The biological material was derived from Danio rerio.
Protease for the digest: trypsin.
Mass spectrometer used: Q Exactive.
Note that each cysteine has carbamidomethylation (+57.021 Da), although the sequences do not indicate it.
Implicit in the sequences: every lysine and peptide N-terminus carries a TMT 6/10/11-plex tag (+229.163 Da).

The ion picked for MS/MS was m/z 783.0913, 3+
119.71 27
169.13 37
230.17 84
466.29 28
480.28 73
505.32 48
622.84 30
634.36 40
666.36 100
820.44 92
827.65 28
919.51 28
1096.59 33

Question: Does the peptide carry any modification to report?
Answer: No modification to report.

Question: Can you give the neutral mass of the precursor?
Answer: Neutral mass = 3 × (m/z − 1.00728) = 2346.252 Da.

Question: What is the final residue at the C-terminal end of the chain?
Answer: That is lysine (K).

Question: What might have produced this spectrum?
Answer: EKNEVGESPVWEEK
P(correct): 99%

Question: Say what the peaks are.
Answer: b8 2+ 666.36; y4 820.44; cleaved tag 230.17; b4 2+ 480.28; y2 505.32; y3 634.36; b7 2+ 622.84; y5 919.51

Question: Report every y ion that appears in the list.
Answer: y2, y3, y4 and y5.

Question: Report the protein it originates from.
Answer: Regucalcin (rgn, Q6TLF6), residues 12 to 25.

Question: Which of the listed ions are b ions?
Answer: b4, b7 and b8.

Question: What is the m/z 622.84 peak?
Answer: Assignment for m/z 622.84: b7 2+, i.e. the first 7 residues (EKNEVGE), charge 2+.